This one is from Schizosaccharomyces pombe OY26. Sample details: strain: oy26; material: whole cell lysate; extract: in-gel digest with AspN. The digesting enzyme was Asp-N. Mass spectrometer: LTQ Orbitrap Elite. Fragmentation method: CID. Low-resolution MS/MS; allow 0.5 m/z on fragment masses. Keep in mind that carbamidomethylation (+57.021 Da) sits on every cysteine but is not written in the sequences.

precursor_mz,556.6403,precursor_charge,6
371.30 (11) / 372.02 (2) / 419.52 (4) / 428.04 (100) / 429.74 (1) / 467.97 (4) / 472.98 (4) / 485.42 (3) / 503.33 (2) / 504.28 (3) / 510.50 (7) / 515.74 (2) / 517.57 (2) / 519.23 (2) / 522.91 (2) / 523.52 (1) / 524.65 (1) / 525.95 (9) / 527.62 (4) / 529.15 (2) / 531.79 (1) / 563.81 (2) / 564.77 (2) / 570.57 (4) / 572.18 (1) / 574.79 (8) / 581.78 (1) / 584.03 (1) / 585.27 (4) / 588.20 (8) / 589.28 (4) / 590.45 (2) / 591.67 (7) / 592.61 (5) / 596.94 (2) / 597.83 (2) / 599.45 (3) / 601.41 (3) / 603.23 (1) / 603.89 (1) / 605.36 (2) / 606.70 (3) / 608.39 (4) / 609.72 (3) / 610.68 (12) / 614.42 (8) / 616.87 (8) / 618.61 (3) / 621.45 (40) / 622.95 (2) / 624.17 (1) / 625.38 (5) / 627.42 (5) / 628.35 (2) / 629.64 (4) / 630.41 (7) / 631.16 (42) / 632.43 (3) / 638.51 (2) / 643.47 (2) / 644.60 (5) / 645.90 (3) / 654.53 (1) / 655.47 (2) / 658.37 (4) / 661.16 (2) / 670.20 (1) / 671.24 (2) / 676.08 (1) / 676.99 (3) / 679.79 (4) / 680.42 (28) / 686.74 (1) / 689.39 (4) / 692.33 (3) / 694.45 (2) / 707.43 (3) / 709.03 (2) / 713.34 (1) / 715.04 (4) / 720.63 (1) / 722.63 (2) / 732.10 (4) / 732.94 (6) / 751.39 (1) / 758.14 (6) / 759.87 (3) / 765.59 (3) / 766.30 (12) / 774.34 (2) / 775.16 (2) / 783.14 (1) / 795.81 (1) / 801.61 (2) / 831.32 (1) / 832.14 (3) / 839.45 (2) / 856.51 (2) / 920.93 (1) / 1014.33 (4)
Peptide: DATGPKHINMEISRAQFEKLVDPLVRRTI (confidence 99%)
PTMs: none | Chemical formula: C146H244N44O43S | Calculated mass: 3333.7980 Da | Mass error: +0.1 ppm | Share of listed intensity explained: 22% | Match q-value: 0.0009 | Species: Schizosaccharomyces pombe | Precursor neutral mass: 3333.798 Da
Ion assignments: 371.30 -> y3-H2O | 428.04 -> y7^2 | 707.43 -> b7